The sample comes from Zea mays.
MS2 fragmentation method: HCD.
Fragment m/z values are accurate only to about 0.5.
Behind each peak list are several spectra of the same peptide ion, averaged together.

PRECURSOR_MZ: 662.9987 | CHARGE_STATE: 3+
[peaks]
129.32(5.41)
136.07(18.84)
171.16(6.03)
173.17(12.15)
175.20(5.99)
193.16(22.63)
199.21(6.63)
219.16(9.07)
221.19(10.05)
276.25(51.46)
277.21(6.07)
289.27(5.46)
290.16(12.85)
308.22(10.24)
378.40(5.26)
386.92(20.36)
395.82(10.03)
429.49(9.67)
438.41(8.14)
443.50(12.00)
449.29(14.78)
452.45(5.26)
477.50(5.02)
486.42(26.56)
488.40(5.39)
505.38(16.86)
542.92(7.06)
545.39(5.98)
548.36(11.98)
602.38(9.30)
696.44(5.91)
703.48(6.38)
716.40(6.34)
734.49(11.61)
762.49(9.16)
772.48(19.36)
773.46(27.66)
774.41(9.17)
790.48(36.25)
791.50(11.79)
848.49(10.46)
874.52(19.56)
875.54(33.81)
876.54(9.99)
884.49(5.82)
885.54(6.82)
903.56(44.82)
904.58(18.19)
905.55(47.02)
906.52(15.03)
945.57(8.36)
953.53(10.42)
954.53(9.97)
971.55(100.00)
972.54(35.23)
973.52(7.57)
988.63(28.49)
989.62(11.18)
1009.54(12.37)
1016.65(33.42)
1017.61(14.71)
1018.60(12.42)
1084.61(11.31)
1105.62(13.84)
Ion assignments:
175.20: y1 +R
276.25: y2 +T
488.40: y4 +PD
545.39: y5 +G
602.38: y6 +G
716.40: y7 +N
773.46: y8 +G
874.52: y9 +T
971.55: y10 +P
486.42: y10++
1084.61: y11 +L
542.92: y11++
703.48: b6
790.48: b7 +S
395.82: b7++
903.56: b8 +I
452.45: b8++
1016.65: b9 +L
953.53: y10-H2O
477.50: y10-H2O++
772.48: b7-H2O
885.54: b8-H2O
548.36: b10-H2O++
762.49: a7
875.54: a8
774.41: y8 M+1
791.50: b7 M+1
904.58: b8 M+1
972.54: y10 M+1
1017.61: b9 M+1
Peptide matches:
* FRMPGNSILPTGNGGPDTR (99%)
Mods: none | Elemental formula: C84H135N27O27S | Theoretical neutral mass: 1985.9741 Da | Share of listed intensity explained: 59% | Bonds covered: 12 of 18 | Order not shown by the fragments: F1-N6, P16-D17